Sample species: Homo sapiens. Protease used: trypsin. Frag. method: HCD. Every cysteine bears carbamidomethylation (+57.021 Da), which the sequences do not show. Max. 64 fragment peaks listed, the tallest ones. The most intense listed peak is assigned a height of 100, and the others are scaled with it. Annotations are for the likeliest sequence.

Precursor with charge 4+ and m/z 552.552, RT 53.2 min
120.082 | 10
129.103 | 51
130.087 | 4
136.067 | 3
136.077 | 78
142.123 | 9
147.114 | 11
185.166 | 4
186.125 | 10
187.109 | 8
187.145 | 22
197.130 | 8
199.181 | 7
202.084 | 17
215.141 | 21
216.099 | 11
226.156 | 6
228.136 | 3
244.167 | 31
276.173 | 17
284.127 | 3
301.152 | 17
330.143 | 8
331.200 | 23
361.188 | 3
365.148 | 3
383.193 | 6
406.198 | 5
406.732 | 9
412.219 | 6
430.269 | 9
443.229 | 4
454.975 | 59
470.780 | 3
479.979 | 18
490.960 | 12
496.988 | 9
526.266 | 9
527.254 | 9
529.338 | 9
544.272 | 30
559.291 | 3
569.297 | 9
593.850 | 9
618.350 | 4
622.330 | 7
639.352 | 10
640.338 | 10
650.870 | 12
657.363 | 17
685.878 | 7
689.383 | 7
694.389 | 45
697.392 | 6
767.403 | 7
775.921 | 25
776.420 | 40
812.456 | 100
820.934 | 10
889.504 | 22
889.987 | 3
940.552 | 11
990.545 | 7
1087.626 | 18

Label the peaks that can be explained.
y1 (147.11), y2 (244.17), y3 (331.20), y4 (430.27), y5 (529.34), y8 (812.46), y8++ (406.73), y9 (940.55), y9++ (470.78), y10 (1087.63), y11++ (593.85), y12++ (650.87), y13++ (694.39), y14++ (775.92), b2 (215.14), b5 (544.27), b6 (657.36), y1-H2O (129.10), y1-NH3 (130.09), y2-H2O (226.16), y7-H2O (697.39), y13-NH3++ (685.88), y14-NH3++ (767.40), b2-H2O (197.13), b4-H2O (412.22), b5-H2O (526.27), b5-NH3 (527.25), b6-H2O (639.35), b6-NH3 (640.34), a2 (187.15), int VS (187.11), int SN (202.08), int SQ (216.10), int NL (228.14), int FK (276.17), int PAD (284.13), int SNV (301.15), int SQN (330.14), int NVF (361.19), int YSN (365.15), int PADV (383.19), int SQNL (443.23), int PADVVS (569.30), Imm-F (120.08), Imm-Y (136.08), y14++ M+1 (776.42)

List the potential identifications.
LTSQNLYSNVFKPADVVSPK
Confidence: firm, 99%